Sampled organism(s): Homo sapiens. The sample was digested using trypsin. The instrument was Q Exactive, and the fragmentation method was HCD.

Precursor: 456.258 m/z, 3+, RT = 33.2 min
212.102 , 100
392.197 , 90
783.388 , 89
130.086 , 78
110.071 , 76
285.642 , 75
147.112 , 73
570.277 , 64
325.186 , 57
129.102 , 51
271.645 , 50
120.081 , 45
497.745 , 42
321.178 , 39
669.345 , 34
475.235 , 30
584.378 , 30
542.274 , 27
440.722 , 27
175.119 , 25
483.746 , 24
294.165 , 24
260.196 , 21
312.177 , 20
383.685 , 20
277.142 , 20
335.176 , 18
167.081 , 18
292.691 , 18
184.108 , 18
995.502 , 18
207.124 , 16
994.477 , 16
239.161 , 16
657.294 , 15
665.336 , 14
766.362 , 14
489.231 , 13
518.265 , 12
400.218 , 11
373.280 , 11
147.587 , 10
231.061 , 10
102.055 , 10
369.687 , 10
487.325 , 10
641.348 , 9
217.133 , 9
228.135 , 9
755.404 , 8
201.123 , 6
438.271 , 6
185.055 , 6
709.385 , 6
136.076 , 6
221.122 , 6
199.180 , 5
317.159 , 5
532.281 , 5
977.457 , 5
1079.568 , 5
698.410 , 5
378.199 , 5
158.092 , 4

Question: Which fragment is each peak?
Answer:
ion	m/z
y1	147.112
y2	260.196
y3	373.280
y4	487.325
y5	584.378
y5++	292.691
b2	294.165
b2++	147.587
b3++	221.122
b4	570.277
b4++	285.642
b5	669.345
b5++	335.176
b6	783.388
b6++	392.197
b7++	440.722
b8	994.477
b8++	497.745
y1-H2O	129.102
y1-NH3	130.086
b2-NH3	277.142
b6-NH3	766.362
b6-NH3++	383.685
b8-NH3	977.457
b8-NH3++	489.231
a5	641.348
internal NP-CO	184.108
internal NP	212.102
internal NL	228.135
internal PNL	325.186
internal PNLI	438.271
immonium E	102.055
immonium H	110.071
immonium F	120.081

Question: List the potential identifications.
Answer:
  HRFEVNPNLIK	confident

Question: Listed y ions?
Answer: y1, y2, y3, y4 and y5.

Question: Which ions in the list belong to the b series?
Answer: b2, b3, b4, b5, b6, b7 and b8.